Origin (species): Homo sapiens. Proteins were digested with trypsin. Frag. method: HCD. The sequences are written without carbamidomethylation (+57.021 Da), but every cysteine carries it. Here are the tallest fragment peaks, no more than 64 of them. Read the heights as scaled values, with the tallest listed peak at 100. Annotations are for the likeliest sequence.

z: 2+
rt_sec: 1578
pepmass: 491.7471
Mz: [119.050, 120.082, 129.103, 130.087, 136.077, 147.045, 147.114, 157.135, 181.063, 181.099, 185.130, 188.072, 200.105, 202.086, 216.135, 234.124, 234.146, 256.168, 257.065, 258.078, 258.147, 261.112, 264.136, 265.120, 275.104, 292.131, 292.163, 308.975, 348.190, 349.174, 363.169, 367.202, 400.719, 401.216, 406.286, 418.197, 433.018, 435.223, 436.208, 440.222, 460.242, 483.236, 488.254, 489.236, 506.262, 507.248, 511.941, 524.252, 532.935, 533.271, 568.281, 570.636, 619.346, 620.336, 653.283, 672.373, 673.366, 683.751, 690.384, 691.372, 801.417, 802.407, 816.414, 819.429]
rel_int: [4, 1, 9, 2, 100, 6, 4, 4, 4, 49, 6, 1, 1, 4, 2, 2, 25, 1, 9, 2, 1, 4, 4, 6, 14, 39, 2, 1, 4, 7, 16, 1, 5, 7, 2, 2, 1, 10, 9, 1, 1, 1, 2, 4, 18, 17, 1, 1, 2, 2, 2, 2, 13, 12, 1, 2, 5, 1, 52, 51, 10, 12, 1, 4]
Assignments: 147.114 is y1 | 234.146 is y2 | 349.174 is y3 | 436.208 is y4 | 507.248 is y5 | 620.336 is y6 | 691.372 is y7 | 819.429 is y8 | 292.131 is b2 | 363.169 is b3 | 129.103 is y1-H2O | 130.087 is y1-NH3 | 216.135 is y2-H2O | 418.197 is y4-H2O | 489.236 is y5-H2O | 673.366 is y7-H2O | 801.417 is y8-H2O | 802.407 is y8-NH3 | 401.216 is y8-H2O++ | 275.104 is b2-NH3 | 264.136 is a2 | 483.236 is p-NH3++ | 157.135 is internal-AI-CO | 185.130 is internal-AI | 200.105 is internal-QA | 256.168 is internal-AIA | 136.077 is imm Y
Interpretation: YQAIASN[Deamidated]SK (90%)
Modified residues: deamidation on N7
Formula: C42H67N11O16
Calculated monoisotopic mass: 981.4767 Da
Protein: Erlin-1 (ERLIN1, O75477)
Location: 288-296
Species: Homo sapiens
Residues whose order the peaks leave open: none